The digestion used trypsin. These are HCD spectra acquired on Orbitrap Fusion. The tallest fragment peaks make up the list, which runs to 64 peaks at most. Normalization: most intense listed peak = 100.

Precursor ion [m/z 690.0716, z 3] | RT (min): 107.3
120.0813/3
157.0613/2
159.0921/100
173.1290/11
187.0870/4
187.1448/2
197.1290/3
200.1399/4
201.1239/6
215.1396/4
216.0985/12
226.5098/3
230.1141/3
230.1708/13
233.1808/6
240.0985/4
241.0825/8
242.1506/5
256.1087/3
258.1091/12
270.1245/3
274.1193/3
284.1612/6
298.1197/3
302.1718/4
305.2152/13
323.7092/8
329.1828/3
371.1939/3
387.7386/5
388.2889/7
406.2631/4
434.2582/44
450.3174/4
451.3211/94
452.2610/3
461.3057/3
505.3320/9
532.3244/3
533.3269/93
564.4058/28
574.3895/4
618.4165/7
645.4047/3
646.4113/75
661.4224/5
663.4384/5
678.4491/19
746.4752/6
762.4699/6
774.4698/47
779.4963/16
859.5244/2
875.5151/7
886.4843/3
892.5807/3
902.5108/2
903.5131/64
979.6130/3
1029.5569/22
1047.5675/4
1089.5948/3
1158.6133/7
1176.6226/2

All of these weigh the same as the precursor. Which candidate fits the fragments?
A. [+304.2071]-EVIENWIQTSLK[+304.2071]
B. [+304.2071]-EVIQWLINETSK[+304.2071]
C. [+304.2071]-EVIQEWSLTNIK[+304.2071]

The answer is C. Ion types: b and y; matched: 5 for A, 5 for B and 13 for C.

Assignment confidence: 99%
What each peak is: y1 (451.3211); y2 (564.4058); y3 (678.4491); y4 (779.4963); y5 (892.5807); y6 (979.6130); b1 (434.2582); b2 (533.3269); b3 (646.4113); b4 (774.4698); b5 (903.5131); b6 (1089.5948); b7 (1176.6226); y3-NH3 (661.4224); y4-NH3 (762.4699); b5-NH3 (886.4843); b7-H2O (1158.6133); a1 (406.2631); a2 (505.3320); a3 (618.4165); a4 (746.4752); a5 (875.5151); int SL-CO (173.1290); int LT-CO (187.1448); int LT-H2O (197.1290); int SL (201.1239); int LT (215.1396); int TN (216.0985); int QE-CO (230.1141); int QE-H2O (240.0985); int IQ (242.1506); int WS-H2O (256.1087); int QE (258.1091); int WS (274.1193); int SLT-H2O (284.1612); int SLT (302.1718); int LTN (329.1828); int IQE (371.1939); immonium W (159.0921); whole tag (305.2152)